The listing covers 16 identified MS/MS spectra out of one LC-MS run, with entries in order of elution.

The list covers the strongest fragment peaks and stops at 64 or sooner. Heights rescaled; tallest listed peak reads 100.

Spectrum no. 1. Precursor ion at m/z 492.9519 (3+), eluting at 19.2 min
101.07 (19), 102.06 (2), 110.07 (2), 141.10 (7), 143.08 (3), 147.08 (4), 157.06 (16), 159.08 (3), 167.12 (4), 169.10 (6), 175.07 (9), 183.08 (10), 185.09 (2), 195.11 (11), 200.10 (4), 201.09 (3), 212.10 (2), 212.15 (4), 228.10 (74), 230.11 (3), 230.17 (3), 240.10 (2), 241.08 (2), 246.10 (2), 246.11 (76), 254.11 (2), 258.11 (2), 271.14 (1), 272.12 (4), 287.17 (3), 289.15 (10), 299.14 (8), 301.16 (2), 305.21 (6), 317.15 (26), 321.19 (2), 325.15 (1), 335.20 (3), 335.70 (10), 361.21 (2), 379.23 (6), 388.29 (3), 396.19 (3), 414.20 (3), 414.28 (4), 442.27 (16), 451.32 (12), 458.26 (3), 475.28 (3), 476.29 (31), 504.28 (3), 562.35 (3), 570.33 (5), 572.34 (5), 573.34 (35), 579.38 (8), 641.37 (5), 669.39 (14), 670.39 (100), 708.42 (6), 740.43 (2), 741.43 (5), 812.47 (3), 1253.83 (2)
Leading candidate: (+304.21)-HQAQEQK(+304.21) - high, 90%
Share of listed intensity explained: 14%
Species: Homo sapiens
Labelled peaks:
y1: 451.32
y2: 579.38
y3: 708.42
b1: 442.27
b2: 570.33
b3: 641.37
b3^2+: 321.19
y2-17: 562.35
a1: 414.28
imm Q: 101.07
imm E: 102.06
imm H: 110.07
intact tag: 305.21

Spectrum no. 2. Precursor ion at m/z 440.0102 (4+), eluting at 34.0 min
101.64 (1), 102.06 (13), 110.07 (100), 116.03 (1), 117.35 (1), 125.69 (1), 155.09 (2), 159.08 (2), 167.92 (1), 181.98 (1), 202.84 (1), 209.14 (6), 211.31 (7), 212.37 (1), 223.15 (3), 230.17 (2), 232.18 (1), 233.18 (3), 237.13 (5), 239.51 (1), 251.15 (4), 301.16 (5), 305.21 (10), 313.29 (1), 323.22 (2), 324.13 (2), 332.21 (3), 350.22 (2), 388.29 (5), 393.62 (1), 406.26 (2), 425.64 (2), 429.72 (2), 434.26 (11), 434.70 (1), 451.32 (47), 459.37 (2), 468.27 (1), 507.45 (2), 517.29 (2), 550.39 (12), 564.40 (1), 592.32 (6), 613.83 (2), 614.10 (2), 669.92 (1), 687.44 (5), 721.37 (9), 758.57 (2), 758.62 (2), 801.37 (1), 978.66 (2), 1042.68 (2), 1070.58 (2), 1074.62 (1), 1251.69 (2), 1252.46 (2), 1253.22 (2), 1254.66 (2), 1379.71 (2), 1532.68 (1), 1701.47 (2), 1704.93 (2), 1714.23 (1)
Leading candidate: (+304.21)-ETGEHLVHVK(+304.21) - very high, 99%
Share of listed intensity explained: 75%
Species: Homo sapiens
Labelled peaks:
y1: 451.32
y2: 550.39
y3: 687.44
b1: 434.26
b3: 592.32
b4: 721.37
b5^2+: 429.72
b7: 1070.58
b2-18: 517.29
a1: 406.26
TG internal: 159.08
VH-28 internal: 209.14
HL-28 internal: 223.15
VH internal: 237.13
HL internal: 251.15
GEH internal: 324.13
HLV internal: 350.22
imm E: 102.06
imm H: 110.07
intact tag: 305.21

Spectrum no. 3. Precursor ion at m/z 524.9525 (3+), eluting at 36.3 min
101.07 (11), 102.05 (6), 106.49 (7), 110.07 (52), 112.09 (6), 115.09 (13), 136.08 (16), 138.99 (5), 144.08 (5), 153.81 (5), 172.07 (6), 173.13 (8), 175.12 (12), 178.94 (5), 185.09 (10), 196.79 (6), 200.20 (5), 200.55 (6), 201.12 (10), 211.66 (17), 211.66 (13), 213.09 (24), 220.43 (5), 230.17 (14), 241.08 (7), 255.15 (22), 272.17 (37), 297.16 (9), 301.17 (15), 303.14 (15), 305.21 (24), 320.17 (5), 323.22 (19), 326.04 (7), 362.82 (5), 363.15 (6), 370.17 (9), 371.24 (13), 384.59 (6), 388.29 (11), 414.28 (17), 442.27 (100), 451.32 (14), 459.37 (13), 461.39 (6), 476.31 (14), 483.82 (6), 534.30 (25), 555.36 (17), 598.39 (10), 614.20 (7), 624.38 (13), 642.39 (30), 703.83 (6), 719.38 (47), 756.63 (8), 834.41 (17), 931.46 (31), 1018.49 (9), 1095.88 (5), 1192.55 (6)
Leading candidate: (+304.21)-HLSPDGQYVPR - very high, 99%
Share of listed intensity explained: 63%
Species: Homo sapiens
Labelled peaks:
y1: 175.12
y2: 272.17
y3: 371.24
y4: 534.30
y6: 719.38
y7: 834.41
y8: 931.46
y9: 1018.49
b1: 442.27
b2: 555.36
b3: 642.39
y2-17: 255.15
b3-18: 624.38
a1: 414.28
LS-28 internal: 173.13
SP internal: 185.09
LS internal: 201.12
PD internal: 213.09
imm Q: 101.07
imm H: 110.07
imm R-17: 112.09
imm Y: 136.08
intact tag: 305.21

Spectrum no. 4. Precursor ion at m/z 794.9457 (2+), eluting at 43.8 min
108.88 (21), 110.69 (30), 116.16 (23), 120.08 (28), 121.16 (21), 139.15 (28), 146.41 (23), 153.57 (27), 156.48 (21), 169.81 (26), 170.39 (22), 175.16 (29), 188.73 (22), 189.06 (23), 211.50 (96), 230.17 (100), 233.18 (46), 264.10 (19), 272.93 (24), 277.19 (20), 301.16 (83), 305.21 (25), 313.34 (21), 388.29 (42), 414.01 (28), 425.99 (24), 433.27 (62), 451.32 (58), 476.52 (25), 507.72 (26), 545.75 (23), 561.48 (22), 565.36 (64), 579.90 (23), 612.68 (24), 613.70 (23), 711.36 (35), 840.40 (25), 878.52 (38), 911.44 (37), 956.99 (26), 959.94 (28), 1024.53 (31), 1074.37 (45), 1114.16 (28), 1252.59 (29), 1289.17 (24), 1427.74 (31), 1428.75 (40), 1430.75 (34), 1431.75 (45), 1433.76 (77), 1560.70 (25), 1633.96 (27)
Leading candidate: (+304.21)-QYDEALNK(+304.21) - very high, 99%
Share of listed intensity explained: 20%
Species: Homo sapiens
Labelled peaks:
y1: 451.32
y2: 565.36
y5: 878.52
b1: 433.27
b3: 711.36
b4: 840.40
b5: 911.44
b6: 1024.53
intact tag: 305.21

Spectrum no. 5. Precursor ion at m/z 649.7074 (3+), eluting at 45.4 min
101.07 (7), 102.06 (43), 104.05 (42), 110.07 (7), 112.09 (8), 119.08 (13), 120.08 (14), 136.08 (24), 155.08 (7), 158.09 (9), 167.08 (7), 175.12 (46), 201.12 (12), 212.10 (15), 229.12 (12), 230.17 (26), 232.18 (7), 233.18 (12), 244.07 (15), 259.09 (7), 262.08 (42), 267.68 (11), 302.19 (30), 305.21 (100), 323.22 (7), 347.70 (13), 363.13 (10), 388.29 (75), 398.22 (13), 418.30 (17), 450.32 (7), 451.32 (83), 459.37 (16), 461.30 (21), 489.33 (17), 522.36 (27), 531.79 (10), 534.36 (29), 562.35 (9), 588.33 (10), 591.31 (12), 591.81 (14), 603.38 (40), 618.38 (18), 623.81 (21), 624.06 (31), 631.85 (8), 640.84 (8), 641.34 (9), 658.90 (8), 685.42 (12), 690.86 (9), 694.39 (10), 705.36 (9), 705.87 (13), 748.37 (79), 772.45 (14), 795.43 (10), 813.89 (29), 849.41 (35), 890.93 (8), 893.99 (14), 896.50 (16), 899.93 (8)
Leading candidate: (+304.21)-ERTEIELSYAK(+304.21) - high, 90%
Share of listed intensity explained: 26%
Species: Homo sapiens
Labelled peaks:
y1: 451.32
y2: 522.36
y3: 685.42
y4: 772.45
b6^2+: 531.79
b7^2+: 588.33
b8^2+: 631.85
imm E: 102.06
imm R-17: 112.09
imm Y: 136.08
intact tag: 305.21

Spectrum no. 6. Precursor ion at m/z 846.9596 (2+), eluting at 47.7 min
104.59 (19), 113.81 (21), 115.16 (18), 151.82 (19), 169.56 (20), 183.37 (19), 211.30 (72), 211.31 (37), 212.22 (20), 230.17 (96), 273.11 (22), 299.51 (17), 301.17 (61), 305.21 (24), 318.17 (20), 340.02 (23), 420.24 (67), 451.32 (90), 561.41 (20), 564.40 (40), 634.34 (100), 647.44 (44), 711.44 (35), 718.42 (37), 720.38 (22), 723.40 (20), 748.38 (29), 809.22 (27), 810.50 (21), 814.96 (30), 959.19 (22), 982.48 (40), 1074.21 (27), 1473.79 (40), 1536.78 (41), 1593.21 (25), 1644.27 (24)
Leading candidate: (+304.21)-DVDNAYM(+15.99)IK(+304.21) - very high, 99%
Share of listed intensity explained: 41%
Species: Homo sapiens
Labelled peaks:
y1: 451.32
y2: 564.40
y3: 711.44
b1: 420.24
b3: 634.34
b4: 748.38
b6: 982.48
y3-64: 647.44
y4-64: 810.50
a4: 720.38
p-64^2+: 814.96
intact tag: 305.21

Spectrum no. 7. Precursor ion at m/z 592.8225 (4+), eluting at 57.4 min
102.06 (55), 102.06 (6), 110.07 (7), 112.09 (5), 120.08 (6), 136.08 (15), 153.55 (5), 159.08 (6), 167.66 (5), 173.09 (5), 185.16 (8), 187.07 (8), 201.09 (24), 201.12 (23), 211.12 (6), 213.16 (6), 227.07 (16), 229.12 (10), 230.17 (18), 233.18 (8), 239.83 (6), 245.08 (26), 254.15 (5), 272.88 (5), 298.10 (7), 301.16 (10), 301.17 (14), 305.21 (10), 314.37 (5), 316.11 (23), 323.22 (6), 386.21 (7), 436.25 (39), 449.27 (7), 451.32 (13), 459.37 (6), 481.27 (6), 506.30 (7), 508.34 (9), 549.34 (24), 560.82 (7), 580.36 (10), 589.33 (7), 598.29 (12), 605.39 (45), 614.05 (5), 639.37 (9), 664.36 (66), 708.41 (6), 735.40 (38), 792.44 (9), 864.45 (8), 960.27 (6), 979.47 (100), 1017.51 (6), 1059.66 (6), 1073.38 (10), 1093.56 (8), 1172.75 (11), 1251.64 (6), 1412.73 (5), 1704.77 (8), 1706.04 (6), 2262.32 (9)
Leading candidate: (+304.21)-MLDAEDIVGTARPDEK(+304.21) - very high, 99%
Share of listed intensity explained: 49%
Species: Homo sapiens
Labelled peaks:
y1: 451.32
y2: 580.36
y4: 792.44
y7^2+: 560.82
y8^2+: 589.33
b1: 436.25
b2: 549.34
b3: 664.36
b4: 735.40
b5: 864.45
b6: 979.47
DAE-18 internal: 298.10
DAE internal: 316.11
GTAR internal: 386.21
imm E: 102.06
imm R-17: 112.09
intact tag: 305.21

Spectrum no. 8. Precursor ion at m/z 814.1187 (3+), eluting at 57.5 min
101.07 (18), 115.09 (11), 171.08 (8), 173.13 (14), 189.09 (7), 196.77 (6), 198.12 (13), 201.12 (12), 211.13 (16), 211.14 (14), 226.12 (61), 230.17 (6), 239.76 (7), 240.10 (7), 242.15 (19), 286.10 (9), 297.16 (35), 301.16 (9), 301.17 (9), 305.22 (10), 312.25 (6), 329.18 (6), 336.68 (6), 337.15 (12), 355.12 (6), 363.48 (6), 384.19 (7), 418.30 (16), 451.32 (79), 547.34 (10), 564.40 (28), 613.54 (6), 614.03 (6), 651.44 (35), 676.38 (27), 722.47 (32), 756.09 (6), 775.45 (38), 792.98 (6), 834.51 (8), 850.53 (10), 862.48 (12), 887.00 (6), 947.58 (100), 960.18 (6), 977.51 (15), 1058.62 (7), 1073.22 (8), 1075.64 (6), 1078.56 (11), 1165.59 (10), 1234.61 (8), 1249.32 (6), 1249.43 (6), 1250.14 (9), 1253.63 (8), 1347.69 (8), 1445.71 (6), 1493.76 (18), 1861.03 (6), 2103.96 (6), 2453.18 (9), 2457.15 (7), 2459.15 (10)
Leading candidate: (+304.21)-IEEVSDTSSLQPQASLK(+304.21) - very high, 99%
Share of listed intensity explained: 73%
Species: Homo sapiens
Labelled peaks:
y1: 451.32
y2: 564.40
y3: 651.44
y4: 722.47
y5: 850.53
y6: 947.58
y7: 1075.64
b1: 418.30
b2: 547.34
b3: 676.38
b4: 775.45
b5: 862.48
b6: 977.51
b7: 1078.56
b8: 1165.59
b11: 1493.76
y7-17: 1058.62
b9-18: 1234.61
b10-18: 1347.69
TS-18 internal: 171.08
SL-28 internal: 173.13
TS internal: 189.09
QP-28 internal: 198.12
SL internal: 201.12
QP internal: 226.12
LQ internal: 242.15
PQA internal: 297.16
SLQ internal: 329.18
PQAS internal: 384.19
imm Q: 101.07
intact tag: 305.22

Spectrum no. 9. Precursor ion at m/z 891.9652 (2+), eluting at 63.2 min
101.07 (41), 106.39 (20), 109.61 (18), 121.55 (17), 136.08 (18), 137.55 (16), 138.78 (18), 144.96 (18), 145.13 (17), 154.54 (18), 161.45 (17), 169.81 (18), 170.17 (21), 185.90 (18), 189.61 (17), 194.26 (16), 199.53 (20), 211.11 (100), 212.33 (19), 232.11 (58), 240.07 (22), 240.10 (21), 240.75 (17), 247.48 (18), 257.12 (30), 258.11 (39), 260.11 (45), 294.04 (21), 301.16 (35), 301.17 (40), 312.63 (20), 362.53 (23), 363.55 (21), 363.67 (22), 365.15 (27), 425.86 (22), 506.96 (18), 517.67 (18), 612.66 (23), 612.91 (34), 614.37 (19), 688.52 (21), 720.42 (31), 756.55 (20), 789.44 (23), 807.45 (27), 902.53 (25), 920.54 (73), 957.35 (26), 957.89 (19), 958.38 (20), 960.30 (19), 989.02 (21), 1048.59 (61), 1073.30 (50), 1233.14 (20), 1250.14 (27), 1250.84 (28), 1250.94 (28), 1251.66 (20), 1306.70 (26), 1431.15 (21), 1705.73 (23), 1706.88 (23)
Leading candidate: (+304.21)-LSQSSIQQELC(+57.02)VS - high, 90%
Share of listed intensity explained: 18%
Species: Homo sapiens
Labelled peaks:
y3: 365.15
b4: 720.42
b5: 807.45
b6: 920.54
b7: 1048.59
b5-18: 789.44
b6-18: 902.53
imm Q: 101.07

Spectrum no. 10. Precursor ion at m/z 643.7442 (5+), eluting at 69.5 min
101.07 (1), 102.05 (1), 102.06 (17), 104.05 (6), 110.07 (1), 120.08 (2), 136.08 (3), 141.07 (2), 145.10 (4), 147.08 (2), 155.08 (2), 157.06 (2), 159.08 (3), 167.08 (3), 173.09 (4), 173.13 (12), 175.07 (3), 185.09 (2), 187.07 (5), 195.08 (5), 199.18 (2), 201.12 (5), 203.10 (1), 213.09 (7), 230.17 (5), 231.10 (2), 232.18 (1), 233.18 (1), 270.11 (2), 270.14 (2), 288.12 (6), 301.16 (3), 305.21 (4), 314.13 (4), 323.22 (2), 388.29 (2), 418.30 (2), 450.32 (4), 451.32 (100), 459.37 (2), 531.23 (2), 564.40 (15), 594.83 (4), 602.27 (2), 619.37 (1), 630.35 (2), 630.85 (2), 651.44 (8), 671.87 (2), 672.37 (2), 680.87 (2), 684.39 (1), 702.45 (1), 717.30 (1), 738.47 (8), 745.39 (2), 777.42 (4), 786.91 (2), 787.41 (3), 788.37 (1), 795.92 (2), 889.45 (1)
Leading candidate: (+304.21)-LQRELEDATETADAMNREVSSLK(+304.21) - very high, 99%
Share of listed intensity explained: 82%
Species: Homo sapiens
Labelled peaks:
y1: 451.32
y2: 564.40
y3: 651.44
y4: 738.47
y9^2+: 684.39
y11^2+: 777.42
b1: 418.30
b7^2+: 594.83
b8^2+: 630.35
b9^2+: 680.87
b10^2+: 745.39
b11^2+: 795.92
b9-18^2+: 671.87
b11-18^2+: 786.91
b11-17^2+: 787.41
AT-28 internal: 145.10
SS-28 internal: 147.08
AT-18 internal: 155.08
SS-18 internal: 157.06
DA-28 internal: 159.08
AT internal: 173.09
SL-28 internal: 173.13
SS internal: 175.07
DA internal: 187.07
SL internal: 201.12
TE-28 internal: 203.10
TE-18 internal: 213.09
TE internal: 231.10
DAT-18 internal: 270.11
DAT internal: 288.12
MNRE internal: 531.23
imm Q: 101.07
imm E: 102.06
imm M: 104.05
intact tag: 305.21
b8^2+ 13C: 630.85
b9-18^2+ 13C: 672.37

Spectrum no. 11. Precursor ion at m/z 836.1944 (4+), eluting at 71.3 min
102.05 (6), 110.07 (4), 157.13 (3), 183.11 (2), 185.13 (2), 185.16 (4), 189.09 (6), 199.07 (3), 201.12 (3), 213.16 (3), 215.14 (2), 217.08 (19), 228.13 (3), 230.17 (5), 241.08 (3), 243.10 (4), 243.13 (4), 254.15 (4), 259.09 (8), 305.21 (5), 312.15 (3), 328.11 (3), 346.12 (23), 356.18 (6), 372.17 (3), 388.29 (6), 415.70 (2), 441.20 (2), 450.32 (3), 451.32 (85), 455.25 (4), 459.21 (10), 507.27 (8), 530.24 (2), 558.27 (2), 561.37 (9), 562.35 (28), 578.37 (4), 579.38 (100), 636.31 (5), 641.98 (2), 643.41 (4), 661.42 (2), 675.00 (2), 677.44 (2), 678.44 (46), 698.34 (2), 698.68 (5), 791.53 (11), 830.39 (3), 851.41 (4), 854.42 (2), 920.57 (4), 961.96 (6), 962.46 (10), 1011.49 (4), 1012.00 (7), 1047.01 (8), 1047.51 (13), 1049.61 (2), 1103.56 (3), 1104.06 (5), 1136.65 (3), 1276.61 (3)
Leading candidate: (+304.21)-SDEGHPFRAYLESEVAISEELVQK(+304.21) - very high, 99%
Share of listed intensity explained: 88%
Species: Homo sapiens
Labelled peaks:
y1: 451.32
y2: 579.38
y3: 678.44
y4: 791.53
y5: 920.57
y6: 1049.61
y7: 1136.65
b2: 507.27
b3: 636.31
b5: 830.39
b5^2+: 415.70
b14^2+: 961.96
b15^2+: 1011.49
b16^2+: 1047.01
b16^3+: 698.34
b17^2+: 1103.56
y2-18: 561.37
y2-17: 562.35
y3-17: 661.42
AI-28 internal: 157.13
IS-18 internal: 183.11
AI internal: 185.13
LV-28 internal: 185.16
ES-28 internal: 189.09
ES-18 internal: 199.07
IS internal: 201.12
LV internal: 213.16
LE-28 internal: 215.14
ES internal: 217.08
VQ internal: 228.13
EE-18 internal: 241.08
LE internal: 243.13
EE internal: 259.09
ESE-18 internal: 328.11
ESE internal: 346.12
EEL internal: 372.17
LESE internal: 459.21
imm E: 102.05
imm H: 110.07
intact tag: 305.21
b16^3+ 13C: 698.68
b14^2+ 13C: 962.46
b15^2+ 13C: 1012.00
b16^2+ 13C: 1047.51
b17^2+ 13C: 1104.06

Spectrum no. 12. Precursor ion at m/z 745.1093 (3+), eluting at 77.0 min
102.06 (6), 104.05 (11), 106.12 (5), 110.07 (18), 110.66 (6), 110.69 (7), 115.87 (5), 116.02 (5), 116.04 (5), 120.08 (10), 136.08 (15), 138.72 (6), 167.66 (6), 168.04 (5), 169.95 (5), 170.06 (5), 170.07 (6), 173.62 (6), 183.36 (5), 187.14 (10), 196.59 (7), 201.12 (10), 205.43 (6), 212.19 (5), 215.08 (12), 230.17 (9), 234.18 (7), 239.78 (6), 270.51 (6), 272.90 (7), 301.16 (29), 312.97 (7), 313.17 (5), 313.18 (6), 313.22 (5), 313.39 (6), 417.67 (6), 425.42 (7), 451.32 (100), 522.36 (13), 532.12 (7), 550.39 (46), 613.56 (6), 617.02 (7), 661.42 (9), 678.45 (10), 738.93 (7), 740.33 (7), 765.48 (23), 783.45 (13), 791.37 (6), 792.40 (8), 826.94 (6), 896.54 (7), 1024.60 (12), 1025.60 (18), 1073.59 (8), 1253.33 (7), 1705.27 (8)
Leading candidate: (+304.21)-YITTIAGVMTLSQVK(+304.21) - very high, 99%
Share of listed intensity explained: 40%
Species: Homo sapiens
Labelled peaks:
y1: 451.32
y2: 550.39
y3: 678.45
y4: 765.48
b4: 783.45
b5: 896.54
b7: 1024.60
y3-17: 661.42
imm M: 104.05
imm Y: 136.08

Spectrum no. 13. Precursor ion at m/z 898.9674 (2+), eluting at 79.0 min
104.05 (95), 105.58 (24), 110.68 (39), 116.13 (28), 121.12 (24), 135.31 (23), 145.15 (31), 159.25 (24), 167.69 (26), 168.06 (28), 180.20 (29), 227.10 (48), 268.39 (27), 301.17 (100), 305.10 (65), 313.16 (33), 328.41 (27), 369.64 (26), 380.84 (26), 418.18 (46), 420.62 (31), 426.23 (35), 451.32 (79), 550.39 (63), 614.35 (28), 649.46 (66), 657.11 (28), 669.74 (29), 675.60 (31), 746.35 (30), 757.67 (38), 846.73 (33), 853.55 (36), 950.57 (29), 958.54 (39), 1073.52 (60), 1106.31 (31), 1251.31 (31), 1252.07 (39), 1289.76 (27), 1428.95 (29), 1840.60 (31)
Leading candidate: (+42.01)-MMLGPEGGEGFVVK(+304.21) - high, 90%
Share of listed intensity explained: 28%
Species: Homo sapiens
Labelled peaks:
y1: 451.32
y2: 550.39
y3: 649.46
y5: 853.55
b2: 305.10
b3: 418.18
imm M: 104.05

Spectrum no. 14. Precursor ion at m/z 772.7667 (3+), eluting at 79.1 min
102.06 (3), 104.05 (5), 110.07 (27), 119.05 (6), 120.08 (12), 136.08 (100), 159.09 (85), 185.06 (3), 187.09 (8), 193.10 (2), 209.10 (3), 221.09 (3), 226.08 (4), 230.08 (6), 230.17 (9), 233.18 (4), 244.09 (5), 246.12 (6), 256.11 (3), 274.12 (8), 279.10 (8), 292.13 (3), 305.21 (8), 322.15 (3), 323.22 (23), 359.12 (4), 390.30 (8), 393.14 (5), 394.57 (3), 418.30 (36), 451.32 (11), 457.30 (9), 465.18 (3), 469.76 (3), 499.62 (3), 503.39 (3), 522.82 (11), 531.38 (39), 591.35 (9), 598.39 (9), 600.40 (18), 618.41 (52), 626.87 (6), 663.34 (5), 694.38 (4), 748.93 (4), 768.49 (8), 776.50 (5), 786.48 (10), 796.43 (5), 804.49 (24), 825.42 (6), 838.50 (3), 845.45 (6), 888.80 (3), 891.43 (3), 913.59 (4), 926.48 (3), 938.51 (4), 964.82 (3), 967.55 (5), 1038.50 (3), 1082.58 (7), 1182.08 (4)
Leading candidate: (+304.21)-FGNAMLYGYQVGLFK(+304.21) - high, 90%
Share of listed intensity explained: 24%
Species: Homo sapiens
Labelled peaks:
y1: 451.32
y2: 598.39
y4: 768.49
b4: 694.38
b5: 825.42
b6: 938.51
imm M: 104.05
imm F: 120.08
imm Y: 136.08
intact tag: 305.21

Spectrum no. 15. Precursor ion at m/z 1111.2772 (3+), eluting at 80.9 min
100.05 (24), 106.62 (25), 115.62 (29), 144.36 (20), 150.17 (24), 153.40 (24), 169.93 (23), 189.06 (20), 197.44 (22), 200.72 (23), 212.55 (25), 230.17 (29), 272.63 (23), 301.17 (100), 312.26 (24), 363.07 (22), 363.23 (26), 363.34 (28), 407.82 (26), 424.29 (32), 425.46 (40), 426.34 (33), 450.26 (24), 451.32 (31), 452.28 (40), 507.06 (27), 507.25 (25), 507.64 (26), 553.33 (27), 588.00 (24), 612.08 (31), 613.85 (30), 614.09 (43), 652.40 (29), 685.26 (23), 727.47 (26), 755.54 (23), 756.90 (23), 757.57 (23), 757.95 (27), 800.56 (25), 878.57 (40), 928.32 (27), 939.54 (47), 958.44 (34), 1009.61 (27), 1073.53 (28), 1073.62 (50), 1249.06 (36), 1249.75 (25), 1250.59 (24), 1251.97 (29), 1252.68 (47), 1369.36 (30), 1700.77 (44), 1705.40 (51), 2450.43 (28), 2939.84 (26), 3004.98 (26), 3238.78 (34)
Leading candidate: (+304.21)-FTVLLMPNGPMRITSGPFEPDLYK(+304.21) - high, 90%
Share of listed intensity explained: 16%
Species: Homo sapiens
Labelled peaks:
y1: 451.32
y3: 727.47
y5: 939.54
b1: 452.28
b2: 553.33
b3: 652.40
b5: 878.57
b6: 1009.61
a1: 424.29

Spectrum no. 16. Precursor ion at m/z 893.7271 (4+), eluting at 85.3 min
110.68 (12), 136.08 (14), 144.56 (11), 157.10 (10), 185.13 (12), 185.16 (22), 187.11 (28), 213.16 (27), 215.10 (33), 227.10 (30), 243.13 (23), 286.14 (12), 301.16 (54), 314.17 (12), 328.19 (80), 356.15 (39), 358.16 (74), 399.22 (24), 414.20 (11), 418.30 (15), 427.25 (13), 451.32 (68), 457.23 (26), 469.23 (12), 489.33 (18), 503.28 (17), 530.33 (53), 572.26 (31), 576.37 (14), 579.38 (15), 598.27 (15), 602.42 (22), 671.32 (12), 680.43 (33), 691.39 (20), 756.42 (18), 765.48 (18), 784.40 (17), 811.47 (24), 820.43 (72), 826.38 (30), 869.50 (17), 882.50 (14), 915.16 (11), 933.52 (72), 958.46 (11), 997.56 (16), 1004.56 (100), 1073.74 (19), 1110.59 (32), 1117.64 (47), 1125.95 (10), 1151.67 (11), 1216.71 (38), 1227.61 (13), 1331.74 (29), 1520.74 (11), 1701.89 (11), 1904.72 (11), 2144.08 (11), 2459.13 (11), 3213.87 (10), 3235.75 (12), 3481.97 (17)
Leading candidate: (+304.21)-GPAPELQGVEVALAPEELELDPMAMTQK(+304.21) - high, 90%
Share of listed intensity explained: 18%
Species: Homo sapiens
Labelled peaks:
y1: 451.32
y2: 579.38
y3: 680.43
y4: 811.47
y5: 882.50
y7: 1110.59
b3: 530.33
b5: 756.42
b6: 869.50
b7: 997.56

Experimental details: The specimen is from Homo sapiens. Recorded for this sample: run type: fraction series; extract: whole proteome (no phospho-enrichment); tmt channels: vehicle (DMSO) or ALK inhibitor (AL1), monoculture or coculture with fibroblasts, 4 replicates each; fraction: 11. enzyme=trypsin. Instrument: Q Exactive; fragmentation: HCD.